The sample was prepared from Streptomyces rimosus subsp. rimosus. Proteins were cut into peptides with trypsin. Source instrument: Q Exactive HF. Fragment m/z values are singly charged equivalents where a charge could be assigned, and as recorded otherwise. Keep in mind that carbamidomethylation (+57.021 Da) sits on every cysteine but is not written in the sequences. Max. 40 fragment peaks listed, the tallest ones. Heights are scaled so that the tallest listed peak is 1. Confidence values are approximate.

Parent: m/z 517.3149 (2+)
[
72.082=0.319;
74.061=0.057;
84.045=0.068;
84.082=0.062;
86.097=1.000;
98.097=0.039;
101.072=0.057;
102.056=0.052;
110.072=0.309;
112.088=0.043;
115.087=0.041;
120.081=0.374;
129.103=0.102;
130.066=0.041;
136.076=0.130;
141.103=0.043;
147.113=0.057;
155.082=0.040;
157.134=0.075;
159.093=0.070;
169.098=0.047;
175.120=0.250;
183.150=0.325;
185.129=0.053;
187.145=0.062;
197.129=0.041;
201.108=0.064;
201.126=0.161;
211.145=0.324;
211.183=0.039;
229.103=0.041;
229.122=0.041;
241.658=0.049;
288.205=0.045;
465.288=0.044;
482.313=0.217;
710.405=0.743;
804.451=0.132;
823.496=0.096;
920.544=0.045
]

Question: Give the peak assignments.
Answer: 86.097 -> L/I immonium, 710.405 -> y_6, 183.150 -> a_2, 211.145 -> b_2, 175.120 -> y_1, 482.313 -> y_4, 823.496 -> y_7, 201.108 -> PM-28 internal, 241.658 -> y_4^2+, 920.544 -> y_8, 288.205 -> y_2, 465.288 -> y_4-17, 112.088 -> R-17 immonium, 229.103 -> PM internal

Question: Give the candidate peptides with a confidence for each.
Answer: IPLPMPPLR - 0.99

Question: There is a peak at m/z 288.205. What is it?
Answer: Peak at m/z 288.205, assigned y_2: the last 2 residues (LR), charge 1+.